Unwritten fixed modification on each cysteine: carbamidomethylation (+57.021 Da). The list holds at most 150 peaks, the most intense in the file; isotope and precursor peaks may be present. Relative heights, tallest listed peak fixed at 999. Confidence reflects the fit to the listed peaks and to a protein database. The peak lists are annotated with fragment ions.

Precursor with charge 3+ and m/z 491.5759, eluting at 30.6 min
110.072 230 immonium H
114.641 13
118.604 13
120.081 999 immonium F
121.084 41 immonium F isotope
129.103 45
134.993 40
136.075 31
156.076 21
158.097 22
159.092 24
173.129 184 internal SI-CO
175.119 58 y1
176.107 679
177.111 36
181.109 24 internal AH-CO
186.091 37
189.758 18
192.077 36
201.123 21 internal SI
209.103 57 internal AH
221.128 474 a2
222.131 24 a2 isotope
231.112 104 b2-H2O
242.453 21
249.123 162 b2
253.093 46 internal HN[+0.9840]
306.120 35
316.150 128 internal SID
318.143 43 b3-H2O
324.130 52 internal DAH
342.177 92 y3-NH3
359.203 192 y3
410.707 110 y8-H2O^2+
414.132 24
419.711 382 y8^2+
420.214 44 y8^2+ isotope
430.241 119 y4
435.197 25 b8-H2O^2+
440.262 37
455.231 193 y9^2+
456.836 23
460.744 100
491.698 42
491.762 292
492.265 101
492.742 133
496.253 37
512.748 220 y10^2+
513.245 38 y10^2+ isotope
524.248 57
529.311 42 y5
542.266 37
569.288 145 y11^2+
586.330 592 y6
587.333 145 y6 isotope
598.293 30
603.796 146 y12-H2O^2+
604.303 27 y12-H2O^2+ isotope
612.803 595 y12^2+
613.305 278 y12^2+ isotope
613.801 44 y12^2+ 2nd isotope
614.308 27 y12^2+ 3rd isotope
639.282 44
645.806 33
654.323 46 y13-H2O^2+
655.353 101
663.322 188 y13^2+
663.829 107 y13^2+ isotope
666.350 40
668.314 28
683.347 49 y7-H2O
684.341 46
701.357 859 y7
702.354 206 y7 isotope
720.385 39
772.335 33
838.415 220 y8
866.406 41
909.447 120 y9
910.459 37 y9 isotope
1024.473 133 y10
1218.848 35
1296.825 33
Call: FTSIDAHN[+0.9840]GVAPSR (secure, 99%)
Formula: C63H97N19O22
Cleavages seen: 12 of 13
Precursor neutral mass: 1471.706 Da

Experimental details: Species of origin: Homo sapiens. The spectra were recorded with HCD fragmentation.